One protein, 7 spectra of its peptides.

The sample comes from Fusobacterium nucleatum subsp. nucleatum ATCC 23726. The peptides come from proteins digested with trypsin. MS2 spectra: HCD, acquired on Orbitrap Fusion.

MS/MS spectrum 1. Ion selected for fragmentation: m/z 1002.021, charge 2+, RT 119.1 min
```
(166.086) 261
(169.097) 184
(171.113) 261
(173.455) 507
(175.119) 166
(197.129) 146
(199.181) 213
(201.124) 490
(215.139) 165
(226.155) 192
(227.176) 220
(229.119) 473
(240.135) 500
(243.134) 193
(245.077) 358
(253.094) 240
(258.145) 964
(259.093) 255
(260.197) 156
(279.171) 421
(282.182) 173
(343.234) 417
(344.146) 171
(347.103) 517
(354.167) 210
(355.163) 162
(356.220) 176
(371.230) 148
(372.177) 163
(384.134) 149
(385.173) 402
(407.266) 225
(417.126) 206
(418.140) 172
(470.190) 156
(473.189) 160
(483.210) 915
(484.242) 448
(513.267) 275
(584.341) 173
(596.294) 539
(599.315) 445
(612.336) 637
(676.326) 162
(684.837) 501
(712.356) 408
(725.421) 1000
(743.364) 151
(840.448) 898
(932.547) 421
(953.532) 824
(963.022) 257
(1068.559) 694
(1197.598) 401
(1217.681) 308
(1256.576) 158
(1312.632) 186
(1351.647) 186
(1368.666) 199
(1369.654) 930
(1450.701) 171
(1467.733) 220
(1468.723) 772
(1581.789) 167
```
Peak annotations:
y_1 166.086
b_2 226.155
int(ISG-H2O) 240.135
int(ISG) 258.145
y_2 279.171
int(DID) 344.146
int(ISGL) 371.230
int(PSAE) 385.173
int(DIDE) 473.189
int(PSAEV) 484.242
b_5 513.267
a_6 584.341
b_6 612.336
b_13-NH3(2+) 676.326
b_13(2+) 684.837
b_7 725.421
b_8 840.448
b_9 953.532
b_10 1068.559
b_11 1197.598
b_13-NH3 1351.647
b_13 1368.666
b_14-NH3 1450.701
b_14 1467.733
Top hit: KPSAEVIDIDENGVISGLF
ID confidence: 0.99

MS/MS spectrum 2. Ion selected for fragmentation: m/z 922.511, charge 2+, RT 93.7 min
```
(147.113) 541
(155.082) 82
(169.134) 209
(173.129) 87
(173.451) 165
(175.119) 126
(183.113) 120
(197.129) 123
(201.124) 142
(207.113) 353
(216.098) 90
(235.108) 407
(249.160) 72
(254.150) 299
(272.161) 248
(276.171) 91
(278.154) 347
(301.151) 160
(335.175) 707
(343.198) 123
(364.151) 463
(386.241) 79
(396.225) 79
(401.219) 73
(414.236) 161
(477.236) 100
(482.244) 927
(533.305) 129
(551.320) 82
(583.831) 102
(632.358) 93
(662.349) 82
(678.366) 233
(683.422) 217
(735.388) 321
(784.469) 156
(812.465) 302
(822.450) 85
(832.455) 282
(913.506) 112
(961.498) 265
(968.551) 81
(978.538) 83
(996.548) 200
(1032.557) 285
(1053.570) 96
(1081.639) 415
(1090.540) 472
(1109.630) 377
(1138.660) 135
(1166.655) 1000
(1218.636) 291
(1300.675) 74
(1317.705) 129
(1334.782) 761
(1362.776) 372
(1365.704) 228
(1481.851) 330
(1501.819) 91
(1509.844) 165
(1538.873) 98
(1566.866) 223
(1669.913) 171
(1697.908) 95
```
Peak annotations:
y_1 147.113
int(GP) 155.082
int(PV-CO) 169.134
a_2 173.129
b_2-H2O 183.113
int(PV) 197.129
b_2 201.124
b_3-H2O 254.150
b_3 272.161
y_2 278.154
int(SAAA) 301.151
y_3 335.175
b_4 343.198
a_5 386.241
b_5-H2O 396.225
int(GPVF) 401.219
b_5 414.236
y_4 482.244
int(PSLGPV) 551.320
b_12(2+) 583.831
b_13(2+) 632.358
y_6 678.366
b_7 683.422
y_7 735.388
a_8 784.469
b_8 812.465
y_16(2+) 822.450
precursor-H2O(2+) 913.506
a_10 968.551
b_10-H2O 978.538
b_10 996.548
y_10 1032.557
a_11 1081.639
b_11 1109.630
a_12 1138.660
b_12 1166.655
y_12-NH3 1300.675
y_12 1317.705
a_14 1334.782
b_14 1362.776
a_15 1481.851
y_14 1501.819
b_15 1509.844
a_16 1538.873
b_16 1566.866
a_17 1669.913
b_17 1697.908
Top hit: LSAAAIREPSLGPVFGMK
ID confidence: 0.99

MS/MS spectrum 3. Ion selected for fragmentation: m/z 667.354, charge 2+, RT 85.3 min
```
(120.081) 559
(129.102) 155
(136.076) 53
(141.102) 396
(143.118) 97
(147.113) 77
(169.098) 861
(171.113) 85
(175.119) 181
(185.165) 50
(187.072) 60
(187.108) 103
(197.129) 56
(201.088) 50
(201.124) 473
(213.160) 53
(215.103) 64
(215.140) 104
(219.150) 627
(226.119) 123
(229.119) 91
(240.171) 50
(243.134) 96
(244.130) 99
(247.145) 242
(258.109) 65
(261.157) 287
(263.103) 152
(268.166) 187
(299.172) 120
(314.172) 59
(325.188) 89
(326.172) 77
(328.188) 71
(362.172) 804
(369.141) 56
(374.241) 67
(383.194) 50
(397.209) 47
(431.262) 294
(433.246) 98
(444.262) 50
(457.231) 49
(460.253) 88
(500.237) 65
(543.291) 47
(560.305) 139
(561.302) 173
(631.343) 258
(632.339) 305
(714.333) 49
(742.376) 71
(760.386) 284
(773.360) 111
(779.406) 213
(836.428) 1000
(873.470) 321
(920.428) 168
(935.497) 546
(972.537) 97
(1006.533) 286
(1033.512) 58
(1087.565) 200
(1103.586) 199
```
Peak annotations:
F immonium 120.081
y_1-H2O 129.102
y_1 147.113
a_2 219.150
y_2-NH3 244.130
b_2 247.145
int(AEG) 258.109
y_2 261.157
int(IEA) 314.172
int(DVI) 328.188
b_3 362.172
y_3 374.241
y_4 431.262
int(DVIE) 457.231
y_5 560.305
y_6 631.343
y_7-H2O 742.376
y_7 760.386
y_8 873.470
y_9 972.537
y_10 1087.565
Top hit: VFDVIEAEGLNK
ID confidence: 0.99
Likely co-fragmented peptide: DIPAVGFATGVER, 2+, precursor 666.35. Ions: y_1 175.119, b_2 229.119, b_3 326.172, b_4 397.209, y_4 460.253, y_5 561.302, y_6 632.339, y_7 779.406, y_8 836.428, y_9 935.497, y_10 1006.533, y_11 1103.586

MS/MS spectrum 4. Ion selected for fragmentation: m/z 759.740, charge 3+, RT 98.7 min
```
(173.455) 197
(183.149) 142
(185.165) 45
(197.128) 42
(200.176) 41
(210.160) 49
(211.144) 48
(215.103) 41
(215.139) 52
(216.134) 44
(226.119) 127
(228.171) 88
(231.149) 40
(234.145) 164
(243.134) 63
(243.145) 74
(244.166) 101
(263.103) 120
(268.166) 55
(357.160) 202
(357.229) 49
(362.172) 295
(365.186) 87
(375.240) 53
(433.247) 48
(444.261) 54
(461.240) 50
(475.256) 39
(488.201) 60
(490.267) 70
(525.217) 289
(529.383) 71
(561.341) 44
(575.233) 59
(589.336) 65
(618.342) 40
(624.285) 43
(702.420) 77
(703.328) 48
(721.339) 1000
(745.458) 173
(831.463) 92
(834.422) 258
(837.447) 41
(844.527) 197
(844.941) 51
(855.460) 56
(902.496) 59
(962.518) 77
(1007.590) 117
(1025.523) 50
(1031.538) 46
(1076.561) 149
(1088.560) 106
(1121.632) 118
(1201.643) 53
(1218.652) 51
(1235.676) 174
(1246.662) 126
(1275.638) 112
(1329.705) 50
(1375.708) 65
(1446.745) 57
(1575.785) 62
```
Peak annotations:
int(PV) 197.128
a_2 200.176
b_2-H2O 210.160
b_2-NH3 211.144
int(DV) 215.103
int(IE-CO) 215.139
y_2-H2O 216.134
b_2 228.171
y_2 234.145
int(IE) 243.134
int(NK) 243.145
int(FD) 263.103
int(PVC(cam)) 357.160
b_3-H2O 357.229
int(VFD) 362.172
y_3 365.186
b_3 375.240
int(VFDV) 461.240
int(FDVI) 475.256
int(PVC(cam)M) 488.201
b_4 490.267
y_4 525.217
a_5 561.341
int(PVC(cam)MS) 575.233
b_5 589.336
y_5 624.285
b_6 702.420
y_6-H2O 703.328
y_6 721.339
b_7 831.463
y_7 834.422
y_15(2+) 844.941
b_8 902.496
y_8 962.518
y_18(2+) 1025.523
b_9 1031.538
y_9 1076.561
b_10 1088.560
b_11 1201.643
y_11 1246.662
y_12 1375.708
y_13 1446.745
y_14 1575.785
Top hit: KVFDVIEAEGLNKLPVC(cam)MSK
ID confidence: 0.99

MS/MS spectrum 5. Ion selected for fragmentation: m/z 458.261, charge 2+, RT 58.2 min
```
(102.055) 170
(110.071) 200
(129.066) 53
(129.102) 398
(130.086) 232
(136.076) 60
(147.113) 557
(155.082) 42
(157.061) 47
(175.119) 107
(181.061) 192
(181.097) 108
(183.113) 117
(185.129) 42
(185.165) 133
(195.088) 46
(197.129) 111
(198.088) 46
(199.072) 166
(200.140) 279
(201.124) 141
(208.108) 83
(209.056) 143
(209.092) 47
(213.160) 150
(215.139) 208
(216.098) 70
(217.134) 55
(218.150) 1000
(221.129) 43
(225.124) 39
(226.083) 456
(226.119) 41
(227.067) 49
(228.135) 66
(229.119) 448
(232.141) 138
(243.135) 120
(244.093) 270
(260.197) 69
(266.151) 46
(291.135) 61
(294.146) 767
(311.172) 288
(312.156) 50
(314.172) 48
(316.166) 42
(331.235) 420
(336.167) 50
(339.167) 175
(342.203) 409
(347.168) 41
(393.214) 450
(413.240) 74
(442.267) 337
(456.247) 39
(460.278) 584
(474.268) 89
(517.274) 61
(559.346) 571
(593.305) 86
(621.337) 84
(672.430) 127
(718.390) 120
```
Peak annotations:
a_1 102.055
y_1-H2O 129.102
y_1-NH3 130.086
y_1 147.113
int(IA) 185.129
int(IV-CO) 185.165
y_2-H2O 200.140
y_2-NH3 201.124
int(IV) 213.160
int(EI-CO) 215.139
a_2 216.098
y_2 218.150
int(EI-H2O) 225.124
b_2-H2O 226.083
b_2-NH3 227.067
int(NI) 228.135
int(VE) 229.119
int(EI) 243.135
b_2 244.093
int(EIA) 314.172
y_3 331.235
b_3-H2O 339.167
int(IVE) 342.203
int(VEIA) 413.240
y_4-H2O 442.267
b_4 456.247
y_4 460.278
y_5 559.346
y_6 672.430
Top hit: ENIVEIAK
ID confidence: 0.99

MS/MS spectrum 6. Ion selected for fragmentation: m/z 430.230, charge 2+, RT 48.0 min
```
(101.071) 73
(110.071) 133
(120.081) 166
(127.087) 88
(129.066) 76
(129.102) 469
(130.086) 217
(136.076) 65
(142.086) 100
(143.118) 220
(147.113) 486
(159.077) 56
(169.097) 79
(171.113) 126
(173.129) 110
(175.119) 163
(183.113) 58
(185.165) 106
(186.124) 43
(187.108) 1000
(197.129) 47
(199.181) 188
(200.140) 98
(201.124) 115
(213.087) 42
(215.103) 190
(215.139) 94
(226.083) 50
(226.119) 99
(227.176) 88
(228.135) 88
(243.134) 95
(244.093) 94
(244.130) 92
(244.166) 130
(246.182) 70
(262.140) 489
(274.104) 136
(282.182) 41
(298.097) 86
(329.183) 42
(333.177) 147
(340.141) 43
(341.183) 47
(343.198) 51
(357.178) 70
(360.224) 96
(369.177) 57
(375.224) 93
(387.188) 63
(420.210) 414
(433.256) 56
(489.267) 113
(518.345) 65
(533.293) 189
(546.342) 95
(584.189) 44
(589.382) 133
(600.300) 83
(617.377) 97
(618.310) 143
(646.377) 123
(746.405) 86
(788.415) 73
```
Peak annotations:
a_2 101.071
b_2 129.066
y_1-H2O 129.102
y_1-NH3 130.086
y_1 147.113
y_2-H2O 244.130
y_2 262.140
int(LEN) 357.178
y_3 375.224
y_4 489.267
y_5-H2O 600.300
y_5 618.310
y_7 788.415
Top hit: AGLENLDK
ID confidence: 0.99
Likely co-fragmented peptide: DVIISADK, 2+, precursor 430.74. Ions: b_2 215.103, y_3 333.177, y_4 420.210, y_5 533.293, y_6 646.377

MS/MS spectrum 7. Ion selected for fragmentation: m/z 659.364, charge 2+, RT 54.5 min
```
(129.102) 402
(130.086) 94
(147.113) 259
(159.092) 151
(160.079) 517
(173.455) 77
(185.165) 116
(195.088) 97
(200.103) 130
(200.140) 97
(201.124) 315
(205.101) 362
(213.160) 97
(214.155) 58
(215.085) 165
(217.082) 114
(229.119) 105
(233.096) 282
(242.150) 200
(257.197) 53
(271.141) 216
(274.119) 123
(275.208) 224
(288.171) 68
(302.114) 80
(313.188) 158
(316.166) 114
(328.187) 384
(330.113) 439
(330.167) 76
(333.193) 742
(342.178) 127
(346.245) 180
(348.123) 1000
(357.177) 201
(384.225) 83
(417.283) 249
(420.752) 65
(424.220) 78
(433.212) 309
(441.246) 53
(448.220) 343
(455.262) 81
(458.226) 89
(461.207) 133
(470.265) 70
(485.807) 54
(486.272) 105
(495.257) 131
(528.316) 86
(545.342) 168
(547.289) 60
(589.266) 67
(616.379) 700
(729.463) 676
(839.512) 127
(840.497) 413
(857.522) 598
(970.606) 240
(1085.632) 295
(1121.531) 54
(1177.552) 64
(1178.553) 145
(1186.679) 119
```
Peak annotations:
y_1-H2O 129.102
y_1-NH3 130.086
y_1 147.113
int(AQ) 200.103
int(AK) 200.140
int(DI-CO) 201.124
a_2 205.101
int(IQ-CO) 214.155
b_2-H2O 215.085
int(TD) 217.082
int(DI) 229.119
b_2 233.096
int(IQ) 242.150
y_2-H2O 257.197
int(AQA) 271.141
y_2 275.208
int(QIA) 313.188
b_3-H2O 330.113
int(TDI) 330.167
int(AQAA) 342.178
y_3 346.245
b_3 348.123
int(DIQ) 357.177
int(IAQA) 384.225
y_4 417.283
y_8-NH3(2+) 420.752
a_4 433.212
int(QIAQ) 441.246
int(TDIQ) 458.226
b_4 461.207
int(DIQI) 470.265
y_9(2+) 485.807
y_5-NH3 528.316
y_5 545.342
b_5 589.266
y_6 616.379
y_7 729.463
y_8-NH3 840.497
y_8 857.522
y_9 970.606
y_10 1085.632
y_11 1186.679
Top hit: MTDIQIAQAAKK
ID confidence: 0.99

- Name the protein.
  Formate--tetrahydrofolate ligase (fhs, Q8RHF4).

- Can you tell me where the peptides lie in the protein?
  MTDIQIAQAAKK (1-12), ENIVEIAK (13-20), LSAAAIREPSLGPVFGMK (86-103), AGLENLDK (342-349), KVFDVIEAEGLNKLPVCMSK (457-476), VFDVIEAEGLNK (458-469), KPSAEVIDIDENGVISGLF (526-544).

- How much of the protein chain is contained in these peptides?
  Covered: 85 of 544 residues = 16%.